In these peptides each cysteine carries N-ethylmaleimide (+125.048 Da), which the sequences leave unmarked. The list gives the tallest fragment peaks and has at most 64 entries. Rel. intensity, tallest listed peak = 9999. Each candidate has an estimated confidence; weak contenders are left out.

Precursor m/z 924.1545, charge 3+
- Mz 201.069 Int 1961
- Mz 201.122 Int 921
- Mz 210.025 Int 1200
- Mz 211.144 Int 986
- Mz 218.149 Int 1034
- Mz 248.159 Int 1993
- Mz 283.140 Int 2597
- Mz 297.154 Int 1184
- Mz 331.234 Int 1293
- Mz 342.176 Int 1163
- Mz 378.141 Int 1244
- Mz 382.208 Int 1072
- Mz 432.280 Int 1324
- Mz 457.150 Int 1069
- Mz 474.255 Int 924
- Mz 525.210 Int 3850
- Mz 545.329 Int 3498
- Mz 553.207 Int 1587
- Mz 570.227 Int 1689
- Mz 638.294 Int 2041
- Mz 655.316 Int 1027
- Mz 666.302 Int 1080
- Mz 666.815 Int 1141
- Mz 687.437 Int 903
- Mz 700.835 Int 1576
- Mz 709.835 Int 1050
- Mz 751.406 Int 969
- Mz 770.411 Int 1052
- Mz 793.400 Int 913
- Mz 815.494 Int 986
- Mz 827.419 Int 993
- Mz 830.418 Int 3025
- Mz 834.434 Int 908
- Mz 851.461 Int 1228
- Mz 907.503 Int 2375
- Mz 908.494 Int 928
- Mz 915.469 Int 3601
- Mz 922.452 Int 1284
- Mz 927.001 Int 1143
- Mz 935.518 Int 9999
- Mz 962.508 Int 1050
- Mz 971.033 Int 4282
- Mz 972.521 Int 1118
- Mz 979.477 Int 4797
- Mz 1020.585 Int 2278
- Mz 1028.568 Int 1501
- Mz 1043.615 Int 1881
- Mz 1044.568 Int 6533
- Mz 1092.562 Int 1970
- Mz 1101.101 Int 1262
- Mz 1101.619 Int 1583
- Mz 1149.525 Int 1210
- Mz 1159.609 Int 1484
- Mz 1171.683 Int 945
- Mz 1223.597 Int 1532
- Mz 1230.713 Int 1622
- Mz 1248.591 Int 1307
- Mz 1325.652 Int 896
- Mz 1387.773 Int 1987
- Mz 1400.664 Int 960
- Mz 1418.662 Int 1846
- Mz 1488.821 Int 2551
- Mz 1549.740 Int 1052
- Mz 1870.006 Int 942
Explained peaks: y_18++ 935.518 | y_20++ 1044.568 | y_19++ 971.033 | internal PAN 283.140 | y_14+ 1488.821 | y_13+ 1387.773 | y_10+ 1043.615 | b_5+ 570.227 | b_5-NH3+ 553.207 | y_4+ 432.280 | y_3+ 331.234 | y_21++ 1101.101 | y_16++ 851.461 | b_4+ 342.176 | y_18-NH3++ 927.001 | internal PANV 382.208 | internal GGNC 457.150 | y_19-NH3++ 962.508 | y_2+ 218.149 | y_8+ 815.494 | y_11+ 1171.683 | y_18+ 1870.006 | y_2-NH3+ 201.122 | y_7+ 687.437
Sequence: LGGNCIFAPANVTSEKEVQAALTLAK [very high]
Formula: C122H200N32O39S | Theoretical neutral mass: 2769.4371 Da | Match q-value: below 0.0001 | From protein: 3-hydroxyacyl-CoA dehydrogenase type-2 (Hsd17b10, O70351) | Position in protein: 54-79 | Neutral mass: 2769.442 Da
Probably mixed in: GLQVVEHACSVTSLMLGETM(+15.99)PSITK (3+), giving y_2+ 248.159 | y_5+ 545.329 | y_8+ 922.452 | y_9+ 979.477 | y_10+ 1092.562 | b_10+ 1149.525 | y_11+ 1223.597 | b_11+ 1248.591

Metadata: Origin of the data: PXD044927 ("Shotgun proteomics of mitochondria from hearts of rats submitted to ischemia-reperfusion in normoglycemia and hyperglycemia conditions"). Sample species: Rattus norvegicus. Sample details: material: cardiac mitochondria; treatment: ex vivo ischemia-reperfusion; medium: hyperglycemic Krebs-Henseleit buffer. Digested with trypsin. Measured on Q Exactive HF.